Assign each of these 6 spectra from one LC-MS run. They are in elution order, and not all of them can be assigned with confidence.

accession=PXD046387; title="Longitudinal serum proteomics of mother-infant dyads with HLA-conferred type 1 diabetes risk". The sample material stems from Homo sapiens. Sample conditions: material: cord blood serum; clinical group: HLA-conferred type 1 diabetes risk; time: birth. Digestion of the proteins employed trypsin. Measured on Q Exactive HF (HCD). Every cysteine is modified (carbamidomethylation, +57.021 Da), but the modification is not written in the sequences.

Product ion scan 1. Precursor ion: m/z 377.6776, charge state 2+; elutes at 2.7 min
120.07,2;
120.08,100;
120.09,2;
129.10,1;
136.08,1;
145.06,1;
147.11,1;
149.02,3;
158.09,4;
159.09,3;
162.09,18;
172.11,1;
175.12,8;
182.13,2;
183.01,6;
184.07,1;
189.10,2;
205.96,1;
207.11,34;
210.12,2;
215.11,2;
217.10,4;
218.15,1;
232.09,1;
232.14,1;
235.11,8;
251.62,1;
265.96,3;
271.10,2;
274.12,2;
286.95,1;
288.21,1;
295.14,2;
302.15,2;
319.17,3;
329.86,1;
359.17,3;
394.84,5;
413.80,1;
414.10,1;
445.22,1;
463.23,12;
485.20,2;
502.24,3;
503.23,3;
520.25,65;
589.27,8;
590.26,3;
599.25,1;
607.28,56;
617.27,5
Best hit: FSNSGSR - 45%
Measured neutral mass: 753.341 Da
Peak labels:
120.08	immonium F
145.06	int. SG
158.09	y1-NH3
175.12	y1
207.11	a2
217.10	b2-H2O
232.09	int. SGS
235.11	b2
251.62	y5-H2O++
295.14	y6-H2O++
302.15	y3-NH3
319.17	y3
502.24	y5-H2O
503.23	y5-NH3
520.25	y5
589.27	y6-H2O
607.28	y6

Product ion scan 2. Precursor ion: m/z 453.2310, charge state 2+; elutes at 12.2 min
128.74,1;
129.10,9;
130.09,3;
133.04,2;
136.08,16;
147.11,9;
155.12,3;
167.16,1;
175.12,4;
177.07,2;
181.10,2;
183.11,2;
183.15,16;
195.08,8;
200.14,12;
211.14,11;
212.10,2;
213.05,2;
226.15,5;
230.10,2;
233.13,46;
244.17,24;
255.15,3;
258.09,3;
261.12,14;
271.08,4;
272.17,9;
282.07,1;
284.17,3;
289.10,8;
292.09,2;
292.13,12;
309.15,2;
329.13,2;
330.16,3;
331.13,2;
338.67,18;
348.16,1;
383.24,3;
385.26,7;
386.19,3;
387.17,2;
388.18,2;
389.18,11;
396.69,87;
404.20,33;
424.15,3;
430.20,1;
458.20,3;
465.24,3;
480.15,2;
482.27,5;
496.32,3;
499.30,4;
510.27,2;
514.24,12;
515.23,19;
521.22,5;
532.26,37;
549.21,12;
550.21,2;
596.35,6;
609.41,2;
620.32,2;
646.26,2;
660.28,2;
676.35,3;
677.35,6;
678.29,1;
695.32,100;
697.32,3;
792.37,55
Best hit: LPYQCPK - 99%
Theoretical neutral mass: 904.4477 Da; Measured neutral mass: 904.447 Da
Peak labels:
129.10	y1-H2O
130.09	y1-NH3
133.04	immonium C(cam)
136.08	immonium Y
147.11	y1
183.15	a2
211.14	b2
226.15	y2-H2O
230.10	int. CP-CO
233.13	int. PY-CO
244.17	y2
258.09	int. CP
261.12	int. PY
289.10	int. QC
292.13	int. YQ
348.16	y5++
386.19	y3-H2O
387.17	y3-NH3
388.18	y6-NH3++
389.18	int. PYQ
396.69	y6++
404.20	y3
514.24	y4-H2O
515.23	y4-NH3
532.26	y4
549.21	int. PYQC
646.26	int. PYQCP
678.29	y5-NH3
695.32	y5
792.37	y6

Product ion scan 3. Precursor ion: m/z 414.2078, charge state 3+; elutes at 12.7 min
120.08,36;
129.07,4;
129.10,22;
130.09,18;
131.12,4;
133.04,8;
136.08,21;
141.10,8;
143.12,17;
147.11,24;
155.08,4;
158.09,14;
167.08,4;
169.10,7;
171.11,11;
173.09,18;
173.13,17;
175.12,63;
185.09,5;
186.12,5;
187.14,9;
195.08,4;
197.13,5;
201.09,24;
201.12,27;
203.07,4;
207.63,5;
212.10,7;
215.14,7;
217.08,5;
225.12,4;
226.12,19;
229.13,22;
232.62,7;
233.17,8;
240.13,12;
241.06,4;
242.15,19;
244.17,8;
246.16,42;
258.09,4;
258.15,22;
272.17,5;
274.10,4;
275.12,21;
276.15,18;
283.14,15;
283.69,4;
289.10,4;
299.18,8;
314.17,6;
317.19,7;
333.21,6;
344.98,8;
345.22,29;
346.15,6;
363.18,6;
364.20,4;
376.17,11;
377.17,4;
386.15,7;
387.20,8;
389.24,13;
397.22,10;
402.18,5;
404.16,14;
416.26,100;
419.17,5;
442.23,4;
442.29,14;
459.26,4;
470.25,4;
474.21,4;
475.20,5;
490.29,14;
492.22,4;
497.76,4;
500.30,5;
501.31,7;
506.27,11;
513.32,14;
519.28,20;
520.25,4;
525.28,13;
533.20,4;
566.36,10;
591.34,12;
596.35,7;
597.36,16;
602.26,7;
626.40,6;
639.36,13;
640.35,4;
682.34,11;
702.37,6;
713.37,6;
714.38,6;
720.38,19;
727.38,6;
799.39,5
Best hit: AELQCPQPAAR - 99%
Theoretical neutral mass: 1239.6030 Da; Measured neutral mass: 1239.602 Da
Peak labels:
133.04	immonium C(cam)
158.09	y1-NH3
173.09	a2
175.12	y1
201.09	b2
207.63	y4++
229.13	y2-NH3
240.13	int. PAA
246.16	y2
299.18	y3-H2O
314.17	b3
317.19	y3
386.15	int. QCP
397.22	y4-NH3
402.18	int. LQC
442.23	b4
525.28	y5-NH3
602.26	b5
639.36	y6
799.39	y7

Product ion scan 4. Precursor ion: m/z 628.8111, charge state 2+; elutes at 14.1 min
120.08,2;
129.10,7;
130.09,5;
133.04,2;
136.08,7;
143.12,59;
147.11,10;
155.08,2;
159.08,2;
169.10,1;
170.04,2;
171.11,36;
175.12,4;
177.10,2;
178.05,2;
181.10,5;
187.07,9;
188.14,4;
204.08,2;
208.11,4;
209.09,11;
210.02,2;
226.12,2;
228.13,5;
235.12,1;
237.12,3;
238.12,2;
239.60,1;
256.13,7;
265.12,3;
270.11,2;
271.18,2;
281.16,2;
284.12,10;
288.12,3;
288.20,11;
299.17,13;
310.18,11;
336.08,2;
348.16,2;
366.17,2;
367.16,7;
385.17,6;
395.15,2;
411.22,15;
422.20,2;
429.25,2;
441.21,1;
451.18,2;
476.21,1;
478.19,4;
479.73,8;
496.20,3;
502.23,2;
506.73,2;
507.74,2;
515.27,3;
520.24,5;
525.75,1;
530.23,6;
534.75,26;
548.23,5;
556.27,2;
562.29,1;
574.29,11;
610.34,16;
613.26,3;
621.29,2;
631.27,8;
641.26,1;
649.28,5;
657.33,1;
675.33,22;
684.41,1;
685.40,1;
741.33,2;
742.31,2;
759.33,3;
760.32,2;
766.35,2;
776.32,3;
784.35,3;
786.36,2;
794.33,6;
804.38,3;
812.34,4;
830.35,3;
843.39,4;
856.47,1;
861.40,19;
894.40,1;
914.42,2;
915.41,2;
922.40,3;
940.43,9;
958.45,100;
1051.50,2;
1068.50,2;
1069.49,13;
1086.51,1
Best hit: AVQPGETYTYK - 99%
Theoretical neutral mass: 1255.6085 Da; Measured neutral mass: 1255.608 Da
Peak labels:
129.10	y1-H2O
130.09	y1-NH3
136.08	immonium Y
143.12	a2
147.11	y1
155.08	int. PG
159.08	int. GE-CO
171.11	b2
187.07	int. GE
226.12	int. QP
228.13	int. VQ
237.12	int. TY-CO
265.12	int. TY
270.11	int. GET-H2O
271.18	a3
281.16	b3-H2O
284.12	int. PGE
288.12	int. GET
299.17	b3
310.18	y2
348.16	int. TYT-H2O
366.17	int. TYT
385.17	int. PGET
411.22	y3
422.20	y7-H2O++
451.18	int. GETY
479.73	y8++
534.75	y9-H2O++
548.23	int. PGETY
556.27	y4-H2O
574.29	y4
649.28	int. PGETYT
657.33	y5-H2O
675.33	y5
786.36	y6-H2O
804.38	y6
843.39	y7-H2O
861.40	y7
940.43	y8-H2O
958.45	y8
1068.50	y9-H2O
1069.49	y9-NH3
1086.51	y9

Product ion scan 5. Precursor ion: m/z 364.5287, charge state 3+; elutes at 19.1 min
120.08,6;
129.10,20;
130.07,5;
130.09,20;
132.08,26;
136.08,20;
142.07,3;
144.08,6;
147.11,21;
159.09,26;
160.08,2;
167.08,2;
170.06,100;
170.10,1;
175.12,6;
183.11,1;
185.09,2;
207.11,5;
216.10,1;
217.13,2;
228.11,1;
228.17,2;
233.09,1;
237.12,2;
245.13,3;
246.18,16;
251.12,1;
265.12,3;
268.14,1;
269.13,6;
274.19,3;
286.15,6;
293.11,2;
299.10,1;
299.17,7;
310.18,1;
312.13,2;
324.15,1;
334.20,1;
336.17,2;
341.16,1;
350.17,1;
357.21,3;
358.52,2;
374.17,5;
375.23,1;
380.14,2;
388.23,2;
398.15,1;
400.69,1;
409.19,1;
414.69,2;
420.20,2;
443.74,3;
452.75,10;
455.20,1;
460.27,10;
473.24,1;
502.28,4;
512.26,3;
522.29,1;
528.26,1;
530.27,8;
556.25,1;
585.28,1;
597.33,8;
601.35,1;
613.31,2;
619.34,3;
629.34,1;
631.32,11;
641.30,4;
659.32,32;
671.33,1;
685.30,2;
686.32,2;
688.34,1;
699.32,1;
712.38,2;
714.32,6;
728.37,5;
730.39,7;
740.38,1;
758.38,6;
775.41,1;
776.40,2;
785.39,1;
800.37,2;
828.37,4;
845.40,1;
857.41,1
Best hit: WERPFEVK isolated at M+1 - 90%
Theoretical neutral mass: 1089.5607 Da; Measured neutral mass: 1090.564 Da (M+1 peak)
Peak labels:
120.08	immonium F
129.10	y1-H2O
130.09	y1-NH3
147.11	y1
159.09	immonium W
228.11	b3-NH3++
228.17	y2-H2O
246.18	y2
310.18	y5++
350.17	b5-NH3++
357.21	y3-H2O
358.52	precursor-NH3+++
374.17	int. PFE
375.23	y3
388.23	y6++
414.69	b6-NH3++
443.74	y7-H2O++
452.75	y7++
522.29	y4
530.27	int. ERPF
619.34	y5
699.32	b5-NH3
828.37	b6-NH3
845.40	b6

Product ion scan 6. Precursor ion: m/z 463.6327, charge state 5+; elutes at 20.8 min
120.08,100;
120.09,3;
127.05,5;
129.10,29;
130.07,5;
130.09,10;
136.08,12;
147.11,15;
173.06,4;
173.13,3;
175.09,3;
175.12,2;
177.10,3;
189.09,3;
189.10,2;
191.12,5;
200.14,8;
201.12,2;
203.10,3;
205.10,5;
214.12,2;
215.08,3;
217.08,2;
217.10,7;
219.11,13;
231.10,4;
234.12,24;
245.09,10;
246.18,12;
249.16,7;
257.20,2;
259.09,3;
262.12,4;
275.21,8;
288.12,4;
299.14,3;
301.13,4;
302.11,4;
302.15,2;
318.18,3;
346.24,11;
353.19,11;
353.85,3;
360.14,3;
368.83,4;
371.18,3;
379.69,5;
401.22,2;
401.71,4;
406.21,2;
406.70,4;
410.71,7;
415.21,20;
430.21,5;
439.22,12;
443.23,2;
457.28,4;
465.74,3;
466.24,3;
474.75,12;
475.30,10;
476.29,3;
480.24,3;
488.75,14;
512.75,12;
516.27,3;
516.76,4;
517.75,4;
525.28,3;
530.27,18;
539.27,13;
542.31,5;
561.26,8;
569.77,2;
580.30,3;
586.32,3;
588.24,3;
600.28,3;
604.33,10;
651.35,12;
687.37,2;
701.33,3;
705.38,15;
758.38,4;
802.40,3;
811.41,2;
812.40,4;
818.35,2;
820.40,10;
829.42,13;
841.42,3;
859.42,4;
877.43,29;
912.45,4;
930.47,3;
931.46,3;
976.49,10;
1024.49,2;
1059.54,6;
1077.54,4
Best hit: KLYHSEAFTVNFGDTEEAKK - 99%
Theoretical neutral mass: 2313.1277 Da; Measured neutral mass: 2313.127 Da
Peak labels:
120.08	immonium F
129.10	y1-H2O
130.09	y1-NH3
136.08	immonium Y
147.11	y1
173.06	int. GD
173.13	int. TV-CO
177.10	int. FG-CO
191.12	int. AF-CO
200.14	int. AK
201.12	int. TV
203.10	int. TE-CO
205.10	int. FG
214.12	int. VN
219.11	int. AF
231.10	int. TE
234.12	int. NF-CO
257.20	y2-H2O
259.09	int. EE
262.12	int. NF
275.21	y2
288.12	int. SEA
301.13	int. YH
346.24	y3
353.19	y6++
360.14	int. TEE
371.18	b6-NH3++
379.69	b6++
406.21	b7-H2O++
406.70	b7-NH3++
410.71	y7++
415.21	b7++
430.21	y8-H2O++
439.22	y8++
457.28	y4-H2O
488.75	b8++
512.75	y9++
525.28	b4-NH3
530.27	b9-H2O++
539.27	b9++
542.31	b4
561.26	y10-NH3++
569.77	y10++
586.32	y5-H2O
604.33	y5
687.37	y6-H2O
705.38	y6
758.38	b6
802.40	y7-H2O
811.41	b7-H2O
812.40	b7-NH3
820.40	y7
829.42	b7
859.42	y8-H2O
877.43	y8
976.49	b8
1024.49	y9
1059.54	b9-H2O
1077.54	b9